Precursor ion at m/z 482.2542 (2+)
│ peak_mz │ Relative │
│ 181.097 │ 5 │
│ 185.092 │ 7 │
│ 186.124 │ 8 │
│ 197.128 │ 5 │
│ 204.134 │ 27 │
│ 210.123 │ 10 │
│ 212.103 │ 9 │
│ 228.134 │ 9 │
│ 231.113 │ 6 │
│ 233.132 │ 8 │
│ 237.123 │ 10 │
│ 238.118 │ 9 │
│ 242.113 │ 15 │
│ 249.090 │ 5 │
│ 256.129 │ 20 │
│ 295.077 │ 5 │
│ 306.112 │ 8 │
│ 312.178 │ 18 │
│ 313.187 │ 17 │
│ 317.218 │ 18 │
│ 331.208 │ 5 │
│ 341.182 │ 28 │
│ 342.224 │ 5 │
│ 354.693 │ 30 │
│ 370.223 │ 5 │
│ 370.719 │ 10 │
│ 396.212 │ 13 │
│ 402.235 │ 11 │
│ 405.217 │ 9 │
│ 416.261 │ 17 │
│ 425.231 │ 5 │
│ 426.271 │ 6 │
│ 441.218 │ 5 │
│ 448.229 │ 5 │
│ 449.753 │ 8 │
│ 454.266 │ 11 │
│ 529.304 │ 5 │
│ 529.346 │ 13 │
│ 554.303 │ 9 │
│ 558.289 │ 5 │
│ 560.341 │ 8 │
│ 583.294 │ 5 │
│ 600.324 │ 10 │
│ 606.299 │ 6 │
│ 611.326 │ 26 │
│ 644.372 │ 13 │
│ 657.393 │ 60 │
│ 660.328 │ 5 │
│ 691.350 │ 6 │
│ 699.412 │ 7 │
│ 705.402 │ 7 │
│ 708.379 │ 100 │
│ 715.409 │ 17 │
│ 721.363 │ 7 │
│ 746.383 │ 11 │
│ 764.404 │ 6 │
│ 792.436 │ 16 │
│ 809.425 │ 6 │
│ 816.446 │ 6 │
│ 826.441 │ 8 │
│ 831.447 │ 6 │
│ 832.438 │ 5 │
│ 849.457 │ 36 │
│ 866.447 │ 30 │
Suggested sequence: PGTPGLEHR, probability 0.99
Molecular formula: C41H66N14O13 | Monoisotopic mass: 962.4934 Da | Precursor mass error: +0.5 ppm | Intensity explained: 35% | Backbone bonds with an ion: 7 of 8 | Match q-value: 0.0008 | Protein match: Alpha oxoglutarate ferredoxin oxidoreductase, alpha subunit (CT0163, Q8KG07) | Observed mass: 962.494 Da
Labelled peaks: y6 at 708.379, y6^2 at 354.693, y8 at 866.447, y5 at 611.326, b3 at 256.129, y2 at 312.178, y7-H2O^2 at 396.212, y7^2 at 405.217, y4 at 554.303, a3 at 228.134, b3-H2O at 238.118, y6-NH3 at 691.350, y7 at 809.425, y3 at 441.218

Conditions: Material from Chlorobaculum tepidum TLS was analysed. Label-free proteomics of the green sulfur bacterium Chlorobaculum tepidum at different metabolic states: sulfur production (10 h), start (20 h) and end (40 h) of sulfur consumption after incubation. Whole cell lysates and purified extracellular sulfur globules were analysed. Experimental condition: material: whole cell lysate; time: 40 hours post incubation. The peptides come from proteins digested with trypsin. The peptide ions were fragmented by HCD.